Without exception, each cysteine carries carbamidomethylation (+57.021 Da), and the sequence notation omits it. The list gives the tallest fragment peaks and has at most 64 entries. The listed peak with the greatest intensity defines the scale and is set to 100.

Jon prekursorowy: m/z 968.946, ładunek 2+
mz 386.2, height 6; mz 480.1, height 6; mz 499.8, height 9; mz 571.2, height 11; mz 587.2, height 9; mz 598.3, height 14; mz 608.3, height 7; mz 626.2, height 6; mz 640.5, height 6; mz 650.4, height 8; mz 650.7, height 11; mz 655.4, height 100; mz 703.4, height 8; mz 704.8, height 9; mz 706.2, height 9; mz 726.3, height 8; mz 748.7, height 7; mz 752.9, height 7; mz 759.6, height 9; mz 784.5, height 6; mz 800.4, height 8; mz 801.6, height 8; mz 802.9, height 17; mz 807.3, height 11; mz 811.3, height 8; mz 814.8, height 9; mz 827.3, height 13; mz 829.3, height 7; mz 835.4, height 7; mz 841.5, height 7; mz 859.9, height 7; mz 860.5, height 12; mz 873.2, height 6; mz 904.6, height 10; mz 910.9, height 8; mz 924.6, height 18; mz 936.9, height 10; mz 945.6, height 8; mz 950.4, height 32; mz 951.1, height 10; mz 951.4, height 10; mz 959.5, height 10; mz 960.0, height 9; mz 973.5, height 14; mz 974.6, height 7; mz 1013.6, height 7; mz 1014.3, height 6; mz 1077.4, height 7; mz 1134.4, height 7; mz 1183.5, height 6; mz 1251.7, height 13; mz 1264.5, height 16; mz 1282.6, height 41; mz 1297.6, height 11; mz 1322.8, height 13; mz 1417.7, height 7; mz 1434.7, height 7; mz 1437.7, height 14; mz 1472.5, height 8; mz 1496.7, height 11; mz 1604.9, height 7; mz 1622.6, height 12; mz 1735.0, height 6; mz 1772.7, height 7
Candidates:
#1 TLADVDASSCYVGPDAPAK - almost certain
Modifications: only the fixed ones
Elemental formula: C82H129N21O31S
Bonds covered: 9 of 18
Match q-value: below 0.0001
Protein match: Mono(ADP-ribosyl)transferase (AB1Y20_022418, A0AB34JHW2)
Peak identities: y4+ 386.2; y6+ 598.3; y7+ 655.4; y10+ 1077.4; y12+ 1251.7; y12++ 626.2; y13+ 1322.8; y14+ 1437.7; b9+ 860.5; b11+ 1183.5; b12+ 1282.6; b16+ 1622.6; b12-H2O+ 1264.5; b16-H2O+ 1604.9; b18-H2O+ 1772.7; a6+ 587.2; prec-H2O++ 960.0

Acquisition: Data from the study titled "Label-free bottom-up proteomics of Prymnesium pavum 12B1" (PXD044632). Biological source: Prymnesium parvum. The sample: strain: 12B1; material: lyophilized cell pellet; extract: tryptic peptides (urea/SDS lysate). Peptides were produced with trypsin as the protease. Instrument and fragmentation method: Orbitrap Fusion, CID. Fragment masses are of low resolution, good to about 0.5 m/z.